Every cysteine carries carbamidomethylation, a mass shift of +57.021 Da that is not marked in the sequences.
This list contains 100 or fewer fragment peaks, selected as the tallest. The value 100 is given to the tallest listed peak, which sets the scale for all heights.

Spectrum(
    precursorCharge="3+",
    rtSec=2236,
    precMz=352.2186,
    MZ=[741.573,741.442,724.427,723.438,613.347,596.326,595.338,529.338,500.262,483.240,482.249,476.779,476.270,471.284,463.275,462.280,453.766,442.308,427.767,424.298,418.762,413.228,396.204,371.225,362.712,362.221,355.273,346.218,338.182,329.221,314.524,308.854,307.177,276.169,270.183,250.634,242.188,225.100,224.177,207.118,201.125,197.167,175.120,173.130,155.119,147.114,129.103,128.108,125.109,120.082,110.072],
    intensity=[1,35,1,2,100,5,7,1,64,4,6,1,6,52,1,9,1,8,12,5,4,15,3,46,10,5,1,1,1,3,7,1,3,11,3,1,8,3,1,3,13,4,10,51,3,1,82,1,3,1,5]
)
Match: LSLKLSHTR (confidence 99%)
Modified residues: none | Theoretical neutral mass: 1053.6295 Da | Mass error: +4.3 ppm | From protein: Tektin-2 (TEKT2, Q9UIF3) | Position in protein: 309-317 | Observed mass: 1053.634 Da
Annotation: y1 175.120 | y2 276.169 | y3 413.228 | y3 2+ 207.118 | y4 500.262 | y4 2+ 250.634 | y5 613.347 | y5 2+ 307.177 | y6 741.442 | y6 2+ 371.225 | y7 2+ 427.767 | y8 2+ 471.284 | y8 3+ 314.524 | b2 201.125 | b4 442.308 | y3-NH3 396.204 | y4-H2O 482.249 | y5-H2O 595.338 | y5-NH3 596.326 | y6-H2O 723.438 | y6-H2O 2+ 362.221 | y6-NH3 2+ 362.712 | y7-H2O 2+ 418.762 | y8-H2O 2+ 462.280 | b4-H2O 424.298 | a2 173.130 | precursor-H2O 3+ 346.218 | internal-SH 225.100 | internal-LK 242.188 | internal-SLK 329.221 | internal-LSH 338.182 | internal-LKL 355.273 | immonium H 110.072

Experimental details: The sample was prepared from Homo sapiens. Precursors were fragmented using HCD.